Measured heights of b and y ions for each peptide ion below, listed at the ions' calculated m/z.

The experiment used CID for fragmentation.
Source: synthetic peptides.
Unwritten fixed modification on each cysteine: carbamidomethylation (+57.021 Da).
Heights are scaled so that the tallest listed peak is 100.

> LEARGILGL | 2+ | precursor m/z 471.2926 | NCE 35
189.123	45	y2
243.134	20	b2
302.207	25	y3
314.171	2	b3
320.692	1	b6²⁺
377.235	9	b7²⁺
405.745	25	b8²⁺
414.751	4	y8²⁺
415.292	4	y4
527.294	2	b5
628.414	4	y6
640.378	54	b6
699.451	48	y7
753.462	100	b7
810.483	29	b8
828.494	6	y8

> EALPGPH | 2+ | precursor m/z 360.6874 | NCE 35
204.106	14	y4²⁺
260.648	6	y5²⁺
296.166	45	y6²⁺
310.151	18	y3
314.171	6	b3
407.204	100	y4
520.288	4	y5

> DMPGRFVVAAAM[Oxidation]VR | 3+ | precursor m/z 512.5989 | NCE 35
246.634	4	y4²⁺
247.075	14	b2
274.187	7	y2
282.152	5	y5²⁺
317.671	16	y6²⁺
344.127	2	b3
367.205	14	y7²⁺
401.149	2	b4
402.197	25	b7²⁺
416.739	27	y8²⁺
421.223	20	y3
451.731	48	b8²⁺
487.250	70	b9²⁺
490.273	14	y9²⁺
492.260	59	y4
522.768	36	b10²⁺
557.250	7	b5
558.287	18	b11²⁺
563.297	36	y5
568.324	4	y10²⁺
596.835	5	y11²⁺
631.805	9	b12²⁺
634.334	30	y6
645.361	100	y12²⁺
681.339	11	b13²⁺
704.318	4	b6
710.881	2	y13²⁺
733.403	12	y7
803.387	7	b7
832.471	7	y8
902.455	5	b8

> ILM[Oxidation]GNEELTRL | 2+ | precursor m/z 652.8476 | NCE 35
227.175	7	b2
288.203	22	y2
316.192	3	y5²⁺
374.211	17	b3
389.251	33	y3
431.232	8	b4
437.735	2	y7²⁺
466.246	8	y8²⁺
502.335	25	y4
539.763	100	y9²⁺
545.275	9	b5
587.300	55	b10²⁺
596.306	38	y10²⁺
631.377	41	y5
674.318	6	b6
760.420	16	y6
803.360	8	b7
874.463	9	y7
916.444	11	b8
931.484	67	y8
1017.492	7	b9
1078.520	38	y9
1191.604	1	y10

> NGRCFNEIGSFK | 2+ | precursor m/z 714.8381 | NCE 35
294.181	19	y2
328.173	7	b3
381.213	12	y3
438.235	52	y4
439.682	17	b7²⁺
471.240	2	y8²⁺
488.203	7	b4
496.224	7	b8²⁺
524.735	7	b9²⁺
551.319	60	y5
568.251	7	b10²⁺
629.306	10	y10²⁺
635.272	12	b5
641.785	12	b11²⁺
657.817	10	y11²⁺
680.361	10	y6
749.315	17	b6
794.404	10	y7
878.357	100	b7
941.473	10	y8
991.441	79	b8
1048.463	26	b9
1101.503	14	y9
1135.495	43	b10
1282.563	40	b11

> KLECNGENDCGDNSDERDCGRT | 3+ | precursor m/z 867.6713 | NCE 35
333.188	3	y3
371.229	3	b3
382.677	2	y6²⁺
447.198	66	y7²⁺
493.219	26	y4
504.712	5	y8²⁺
548.228	7	y9²⁺
605.249	41	y10²⁺
608.246	3	y5
610.737	2	b10²⁺
639.248	2	b11²⁺
662.763	3	y11²⁺
691.273	4	y12²⁺
696.761	3	b12²⁺
753.783	1	b13²⁺
764.347	3	y6
771.289	76	y13²⁺
797.299	8	b14²⁺
828.802	17	y14²⁺
831.367	100	b7
885.824	12	y15²⁺
893.389	9	y7
919.334	3	b16²⁺
945.409	3	b8
950.345	7	y16²⁺
978.856	19	y17²⁺
1035.877	20	y18²⁺
1054.898	35	b18²⁺
1060.436	46	b9
1115.893	28	y19²⁺
1134.913	2	b19²⁺
1180.414	49	y20²⁺
1209.491	10	y10
1220.467	3	b10
1236.956	26	y21²⁺
1392.516	21	b12
1541.570	1	y13
1708.617	5	b15
1770.640	2	y15
1837.660	2	b16

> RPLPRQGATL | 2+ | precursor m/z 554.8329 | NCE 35
233.150	13	y2
254.161	10	b2
310.703	9	b5²⁺
323.188	2	y6²⁺
361.208	3	y4
367.245	19	b3
371.714	3	y7²⁺
374.732	7	b6²⁺
403.243	5	b7²⁺
428.256	1	y8²⁺
438.762	13	b8²⁺
464.298	2	b4
476.782	13	y9²⁺
489.267	88	y5
620.399	7	b5
645.368	2	y6
742.421	34	y7
855.505	11	y8
952.557	100	y9

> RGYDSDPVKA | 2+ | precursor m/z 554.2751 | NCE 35
218.150	15	y2
317.218	1	y3
396.170	4	b7²⁺
414.271	74	y4
445.704	1	b8²⁺
492.220	17	b4
616.330	12	y6
694.279	100	b6
791.332	2	b7
890.400	51	b8

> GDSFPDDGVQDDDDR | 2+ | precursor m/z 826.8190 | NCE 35
260.088	1	b3
290.146	5	y2
405.173	3	y3
407.156	5	b4
460.191	1	y8²⁺
504.209	1	b5
517.705	4	y9²⁺
520.200	5	y4
619.236	2	b6
623.745	100	y11²⁺
635.227	12	y5
697.279	21	y12²⁺
734.263	8	b7
740.795	8	y13²⁺
763.285	25	y6
791.284	3	b8
798.308	3	y14²⁺
862.354	5	y7
890.353	7	b9
919.375	24	y8
1018.411	6	b10
1034.402	11	y9
1133.438	4	b11
1149.429	6	y10
1246.482	86	y11
1248.465	4	b12
1363.492	4	b13
1393.550	1	y12
1478.519	2	b14

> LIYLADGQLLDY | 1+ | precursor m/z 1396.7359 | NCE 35
503.323	3	b4
523.276	1	y4
574.360	6	b5
651.335	1	y5
689.387	7	b6
708.356	5	y6
746.408	3	b7
823.383	4	y7
874.467	45	b8
894.420	8	y8
987.551	93	b9
1007.504	9	y9
1100.635	100	b10
1170.568	20	y10
1215.662	84	b11
1283.652	1	y11

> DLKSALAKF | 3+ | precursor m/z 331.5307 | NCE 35
166.086	8	y1
183.113	5	y3²⁺
229.118	16	b2
239.655	38	y4²⁺
258.145	9	b5²⁺
275.173	5	y5²⁺
294.181	5	y2
314.687	44	b6²⁺
350.205	5	b7²⁺
357.213	2	b3
365.218	100	y3
382.737	63	y7²⁺
414.253	3	b8²⁺
439.279	2	y8²⁺
444.245	2	b4
478.302	20	y4
515.282	50	b5
549.340	2	y5
628.366	2	b6

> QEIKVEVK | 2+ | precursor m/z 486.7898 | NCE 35
147.113	7	y1
246.181	100	y2
258.108	8	b2
301.697	2	y5²⁺
358.239	14	y6²⁺
371.193	6	b3
375.224	9	y3
413.737	8	b7²⁺
422.761	2	y7²⁺
474.292	10	y4
598.356	2	b5
602.387	17	y5
715.471	30	y6
727.398	70	b6
826.467	10	b7
844.514	2	y7

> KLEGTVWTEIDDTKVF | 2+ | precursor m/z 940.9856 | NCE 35
371.229	2	b3
393.250	2	y3
494.297	7	y4
529.298	2	b5
609.324	4	y5
628.366	12	b6
724.351	4	y6
744.864	4	b13²⁺
808.912	9	b14²⁺
814.446	11	b7
837.435	5	y7
858.446	100	b15²⁺
876.938	2	y15²⁺
915.493	6	b8
966.478	2	y8
1044.536	10	b9
1067.526	7	y9
1157.620	14	b10
1253.605	13	y10
1272.647	13	b11
1352.673	3	y11
1387.674	24	b12
1453.721	2	y12
1488.722	17	b13
1510.742	5	y13
1616.817	3	b14
1639.785	3	y14
1752.869	1	y15